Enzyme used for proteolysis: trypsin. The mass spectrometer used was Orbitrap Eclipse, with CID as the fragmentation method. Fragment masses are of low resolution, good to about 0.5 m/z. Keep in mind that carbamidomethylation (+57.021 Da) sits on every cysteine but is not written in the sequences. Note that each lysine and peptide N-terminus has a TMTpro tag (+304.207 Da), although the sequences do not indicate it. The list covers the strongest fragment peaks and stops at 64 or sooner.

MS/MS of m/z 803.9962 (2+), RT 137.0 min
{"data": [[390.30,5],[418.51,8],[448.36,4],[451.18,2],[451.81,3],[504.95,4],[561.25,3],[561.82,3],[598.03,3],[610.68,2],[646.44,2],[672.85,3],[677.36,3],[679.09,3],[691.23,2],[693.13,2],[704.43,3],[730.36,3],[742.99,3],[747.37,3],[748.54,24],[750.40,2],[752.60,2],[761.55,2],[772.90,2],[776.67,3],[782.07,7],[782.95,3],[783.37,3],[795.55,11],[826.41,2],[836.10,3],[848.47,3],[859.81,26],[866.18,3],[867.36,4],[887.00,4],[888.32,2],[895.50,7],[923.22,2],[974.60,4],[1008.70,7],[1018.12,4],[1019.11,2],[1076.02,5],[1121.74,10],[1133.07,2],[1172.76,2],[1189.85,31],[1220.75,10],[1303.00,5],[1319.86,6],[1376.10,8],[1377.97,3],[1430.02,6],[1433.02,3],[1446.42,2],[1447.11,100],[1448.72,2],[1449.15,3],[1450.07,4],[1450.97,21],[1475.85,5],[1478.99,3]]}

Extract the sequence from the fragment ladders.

The uncharged mass of the precursor at m/z 803.9962 (2+) is 1605.978 Da.

The y series goes from the C-terminus, and its starting value is water plus a proton (19.018):
y? 859.81: +840.79 = residues left unassigned
y? 974.60: +114.79 = D
y? 1189.85: +215.25 = a gap that fits N + T, or Q + S (order open)
From the final y ion to the full peptide (MH+): 417.14 = L/I with the terminal +304.21

b ladder from the N-terminus, baseline proton = 1.007:
b1 418.51: +417.50 = L/I with the terminal +304.21
b? 748.54: +330.03 = residues left unassigned
b? 895.50: +146.96 = F
b? 1008.70: +113.20 = L/I
b? 1121.74: +113.04 = L/I
b? 1220.75: +99.01 = V
b? 1319.86: +99.11 = V
b? 1433.02: +113.16 = L/I
Remainder from the last b ion to MH+ minus water: 155.95 = R

Partial sequence: L<215.25>DFLLVVLR. I and L are not distinguished.

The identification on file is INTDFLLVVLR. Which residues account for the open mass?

NT accounts for the 215.25 gap (calc. 215.091).
Its calculated mass is 1605.978 Da, and the precursor gives 1605.978.

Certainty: 0.99
Annotation:
* 859.81 = y7
* 974.60 = y8
* 1189.85 = y10
* 418.51 = b1
* 748.54 = b4
* 895.50 = b5
* 1008.70 = b6
* 1121.74 = b7
* 1220.75 = b8
* 1319.86 = b9
* 1433.02 = b10
* 1172.76 = y10-NH3
* 1303.00 = b9-NH3
* 390.30 = a1